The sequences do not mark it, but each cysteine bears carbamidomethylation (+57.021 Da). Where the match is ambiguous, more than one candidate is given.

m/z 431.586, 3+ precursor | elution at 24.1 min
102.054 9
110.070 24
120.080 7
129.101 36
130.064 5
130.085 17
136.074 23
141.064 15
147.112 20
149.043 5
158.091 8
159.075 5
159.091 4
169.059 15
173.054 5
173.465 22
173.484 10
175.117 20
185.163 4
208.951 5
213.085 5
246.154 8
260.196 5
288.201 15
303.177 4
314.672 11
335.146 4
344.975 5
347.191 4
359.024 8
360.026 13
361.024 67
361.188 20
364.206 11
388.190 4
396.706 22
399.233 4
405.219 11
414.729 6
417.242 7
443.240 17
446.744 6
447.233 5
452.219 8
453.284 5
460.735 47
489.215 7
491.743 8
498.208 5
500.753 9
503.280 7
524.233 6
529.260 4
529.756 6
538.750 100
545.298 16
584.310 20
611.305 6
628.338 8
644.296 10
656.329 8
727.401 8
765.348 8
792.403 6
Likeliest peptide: RLEANHAQLIK
Conf.: 0.99
Observed mass: 1291.736 Da | Residues whose order the peaks leave open: R1-E3, A4-N5
Peaks accounted for: 147.11 = y1, 260.20 = y2, 399.23 = b3, 584.31 = b5, 361.19 = b6++, 792.40 = b7, 396.71 = b7++, 460.74 = b8++, 129.10 = y1-H2O, 130.09 = y1-NH3, 388.19 = b7-NH3++, 452.22 = b8-NH3++, 102.05 = imm. E, 110.07 = imm. H

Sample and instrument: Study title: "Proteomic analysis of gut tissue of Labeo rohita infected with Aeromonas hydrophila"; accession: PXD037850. The sample was prepared from Labeo rohita. Sample details: material: intestine tissue; treatment: vehicle (PBS injection); time: 48 hours post infection. Digestion enzyme: trypsin. Fragment spectra were generated by HCD and measured on Orbitrap Fusion.